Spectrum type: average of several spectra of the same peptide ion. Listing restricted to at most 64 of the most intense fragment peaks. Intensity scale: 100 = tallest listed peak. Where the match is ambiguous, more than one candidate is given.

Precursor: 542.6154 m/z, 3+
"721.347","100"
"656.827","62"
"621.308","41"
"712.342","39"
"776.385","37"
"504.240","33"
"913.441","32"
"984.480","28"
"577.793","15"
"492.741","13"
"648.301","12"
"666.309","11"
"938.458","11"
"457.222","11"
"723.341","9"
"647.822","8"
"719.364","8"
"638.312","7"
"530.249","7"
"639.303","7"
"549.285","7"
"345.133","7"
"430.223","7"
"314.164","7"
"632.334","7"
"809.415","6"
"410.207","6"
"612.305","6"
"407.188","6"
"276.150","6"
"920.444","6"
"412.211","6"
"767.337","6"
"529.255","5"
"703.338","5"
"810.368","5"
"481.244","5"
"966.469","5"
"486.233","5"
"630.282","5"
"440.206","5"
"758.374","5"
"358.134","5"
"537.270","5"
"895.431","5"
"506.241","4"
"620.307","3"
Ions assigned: 721.347: y14++, 656.827: y13++, 621.308: y12++, 712.342: y14-H2O++, 776.385: y7, 504.240: y4, 913.441: y8, 984.480: y9, 577.793: y11++, 492.741: y9++, 457.222: y8++, 647.822: y13-H2O++, 719.364: y6, 549.285: y10++, 345.133: internal EASG, 314.164: b3, 632.334: y5, 410.207: internal HGSK, 612.305: y12-H2O++, 407.188: y3, 276.150: y2, 529.255: b6, 966.469: y9-H2O, 486.233: y4-H2O, 758.374: y7-H2O, 358.134: internal PME, 895.431: y8-H2O
ID: ALEASGIAHGSKPMEK (prob. 99%)
Intensity explained: 79%
Cleavages seen: 13 of 15

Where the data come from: Species: Zea mays. Fragmentation by CID.